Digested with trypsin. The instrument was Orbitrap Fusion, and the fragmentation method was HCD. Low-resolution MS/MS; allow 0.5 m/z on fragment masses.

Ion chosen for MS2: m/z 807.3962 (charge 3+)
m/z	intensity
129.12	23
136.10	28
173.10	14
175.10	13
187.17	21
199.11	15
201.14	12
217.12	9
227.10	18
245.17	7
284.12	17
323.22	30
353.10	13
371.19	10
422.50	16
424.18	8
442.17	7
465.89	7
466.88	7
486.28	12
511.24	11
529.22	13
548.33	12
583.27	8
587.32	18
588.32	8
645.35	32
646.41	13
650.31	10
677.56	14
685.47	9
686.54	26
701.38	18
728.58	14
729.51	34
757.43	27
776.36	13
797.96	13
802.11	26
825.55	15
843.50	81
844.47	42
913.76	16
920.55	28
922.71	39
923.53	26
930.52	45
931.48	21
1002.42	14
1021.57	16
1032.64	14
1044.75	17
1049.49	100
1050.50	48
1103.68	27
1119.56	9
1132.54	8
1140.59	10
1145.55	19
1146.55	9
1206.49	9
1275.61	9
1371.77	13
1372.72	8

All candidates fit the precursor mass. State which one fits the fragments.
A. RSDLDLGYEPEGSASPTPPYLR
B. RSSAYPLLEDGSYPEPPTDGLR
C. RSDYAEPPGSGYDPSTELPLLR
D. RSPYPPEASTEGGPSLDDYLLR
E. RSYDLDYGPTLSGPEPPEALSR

Answer: A

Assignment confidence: 99%
Assigned peaks:
m/z 175.10: y1
m/z 548.33: y4
m/z 645.35: y5
m/z 323.22: y5(2+)
m/z 843.50: y7
m/z 422.50: y7(2+)
m/z 930.52: y8
m/z 465.89: y8(2+)
m/z 1145.55: y11
m/z 1371.77: y13
m/z 686.54: y13(2+)
m/z 1132.54: y21(2+)
m/z 587.32: b5
m/z 757.43: b7
m/z 920.55: b8
m/z 1049.49: b9
m/z 1275.61: b11
m/z 825.55: y7-18
m/z 677.56: y13-18(2+)
m/z 227.10: b2-17
m/z 701.38: b13-18(2+)
m/z 129.12: a1
m/z 729.51: y6-17 or a7
m/z 136.10: imm. Y
m/z 588.32: b5 13C
m/z 646.41: y5 13C
m/z 844.47: y7 13C
m/z 931.48: y8 13C
m/z 1050.50: b9 13C
m/z 1372.72: y13 13C